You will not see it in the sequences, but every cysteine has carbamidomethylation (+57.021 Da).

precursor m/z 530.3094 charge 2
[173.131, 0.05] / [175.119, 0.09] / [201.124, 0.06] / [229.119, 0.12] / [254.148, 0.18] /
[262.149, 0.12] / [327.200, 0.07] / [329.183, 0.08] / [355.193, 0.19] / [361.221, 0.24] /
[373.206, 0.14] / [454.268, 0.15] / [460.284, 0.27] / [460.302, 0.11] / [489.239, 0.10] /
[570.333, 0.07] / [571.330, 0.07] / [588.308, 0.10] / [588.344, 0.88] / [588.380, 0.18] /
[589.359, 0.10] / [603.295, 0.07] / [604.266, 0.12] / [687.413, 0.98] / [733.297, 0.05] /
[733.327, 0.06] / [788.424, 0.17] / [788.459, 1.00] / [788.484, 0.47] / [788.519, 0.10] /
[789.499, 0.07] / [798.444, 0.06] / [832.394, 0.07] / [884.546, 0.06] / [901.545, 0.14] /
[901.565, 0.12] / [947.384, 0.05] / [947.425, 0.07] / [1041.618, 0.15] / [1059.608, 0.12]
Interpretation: ASLTVQVVSR (very strong)
Modified residues: none; Calculated mass: 1058.6084 Da; Bond coverage: 8 of 9; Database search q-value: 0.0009; Protein match: Alpha-2-macroglobulin (C7M84_021346, A0A423S9R2); Location: 393-402; Organism: Penaeus vannamei; Neutral mass: 1058.604 Da; Order not shown by the fragments: A1-S2
Fragment matches: 175.119 y1, 201.124 int(SL), 254.148 b3-H2O, 262.149 y2, 327.200 int(VQV), 329.183 int(TVQ), 355.193 b4-H2O, 361.221 y3, 373.206 b4, 454.268 b5-H2O, 460.284 y4, 570.333 y5-H2O, 588.344 y5, 687.413 y6, 788.459 y7, 901.545 y8, 1059.608 precursor

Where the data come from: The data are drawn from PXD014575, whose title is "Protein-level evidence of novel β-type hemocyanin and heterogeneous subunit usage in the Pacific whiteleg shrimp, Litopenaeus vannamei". Biological source: Penaeus vannamei. The sample: material: hemolymph. enzyme=trypsin. The peptides were measured on TripleTOF 5600.